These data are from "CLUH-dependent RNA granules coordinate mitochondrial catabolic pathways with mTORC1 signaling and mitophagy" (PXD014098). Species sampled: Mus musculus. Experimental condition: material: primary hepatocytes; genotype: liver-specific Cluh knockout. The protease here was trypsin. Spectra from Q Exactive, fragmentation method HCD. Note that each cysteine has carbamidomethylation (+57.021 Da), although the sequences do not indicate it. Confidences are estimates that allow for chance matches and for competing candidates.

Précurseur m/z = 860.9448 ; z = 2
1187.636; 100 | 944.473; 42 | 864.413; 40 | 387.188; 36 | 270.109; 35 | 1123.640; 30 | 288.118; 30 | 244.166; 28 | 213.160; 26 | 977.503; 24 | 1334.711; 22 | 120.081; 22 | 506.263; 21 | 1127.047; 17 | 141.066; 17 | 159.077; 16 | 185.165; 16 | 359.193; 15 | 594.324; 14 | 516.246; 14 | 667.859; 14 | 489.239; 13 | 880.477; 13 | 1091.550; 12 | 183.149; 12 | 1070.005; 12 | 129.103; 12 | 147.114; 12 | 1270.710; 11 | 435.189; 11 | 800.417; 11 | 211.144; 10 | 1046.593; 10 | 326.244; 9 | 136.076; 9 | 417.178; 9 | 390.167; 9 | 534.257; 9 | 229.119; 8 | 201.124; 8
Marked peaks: immonium F (120.081), y1-H2O (129.103), b2-H2O (141.066), y1 (147.114), b2 (159.077), int(PI-CO) (183.149), int(SL) (201.124), int(PI) (211.144), int(EV) (229.119), y2 (244.166), b3-H2O (270.109), b3 (288.118), y3 (359.193), b4 (387.188), a5 (506.263), b5-H2O (516.246), b5 (534.257), y11++ (594.324), y12++ (667.859), y8-CH4SO (800.417), y8 (864.413), y9 (977.503), y11-CH4SO (1123.640), y11 (1187.636), y12-CH4SO (1270.710), y12 (1334.711)
Potential peptides:
1. GTEVFPILGSLM[Oxidation]TDPK (confidence 99%)
Elemental formula: C77H125N17O25S
Precursor mass error: -0.2 ppm
Backbone bonds with an ion: 9 of 15
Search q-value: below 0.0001
Precursor neutral mass: 1719.875 Da
Order not fixed by the main ion series: G1-T2, P6-I7, G9-T13